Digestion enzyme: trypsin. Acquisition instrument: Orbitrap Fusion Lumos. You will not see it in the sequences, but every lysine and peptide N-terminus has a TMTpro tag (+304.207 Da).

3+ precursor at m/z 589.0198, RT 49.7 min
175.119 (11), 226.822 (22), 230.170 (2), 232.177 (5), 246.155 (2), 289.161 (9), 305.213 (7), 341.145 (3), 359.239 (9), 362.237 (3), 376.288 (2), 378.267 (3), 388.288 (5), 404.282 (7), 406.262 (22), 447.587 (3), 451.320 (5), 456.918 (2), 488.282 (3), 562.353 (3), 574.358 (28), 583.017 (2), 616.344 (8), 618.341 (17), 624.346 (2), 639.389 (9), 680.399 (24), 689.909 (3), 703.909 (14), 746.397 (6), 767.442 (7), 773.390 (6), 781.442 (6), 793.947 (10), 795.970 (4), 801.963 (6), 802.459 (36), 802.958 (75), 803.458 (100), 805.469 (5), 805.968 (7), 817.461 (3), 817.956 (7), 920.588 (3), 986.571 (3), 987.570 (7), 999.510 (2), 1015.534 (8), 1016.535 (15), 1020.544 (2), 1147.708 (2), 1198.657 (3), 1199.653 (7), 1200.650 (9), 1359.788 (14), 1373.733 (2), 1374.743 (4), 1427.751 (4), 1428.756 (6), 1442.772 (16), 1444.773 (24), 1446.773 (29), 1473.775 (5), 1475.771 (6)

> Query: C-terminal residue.
R = arginine.

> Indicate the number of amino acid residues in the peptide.
The peptide is 10 residues long.

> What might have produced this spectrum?
TPDQVKEIAR
Confidence: secure, 99%
Could also be: none close

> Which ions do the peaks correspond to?
y1 = 175.119 | y2 = 246.155 | tag ion = 305.213 | internal PDQ = 341.145 | y3 = 359.239 | a1 = 378.267 | b1 = 406.262 | y4 = 488.282 | y7(2+) = 574.358 | p-H2O(3+) = 583.017 | b3 = 618.341 | b6(2+) = 639.389 | y9(2+) = 680.399 | b7(2+) = 703.909 | b4 = 746.397 | b9(2+) = 795.970 | y5 = 920.588 | y7 = 1147.708 | y9 = 1359.788

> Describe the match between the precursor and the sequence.
The expected m/z is 589.0203, making the error -0.9 ppm.

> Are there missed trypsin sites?
No cut occurred after K6, so the count is 1.

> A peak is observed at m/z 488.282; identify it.
m/z 488.282 is labelled y4, which refers to the last 4 residues (EIAR), charge 1+.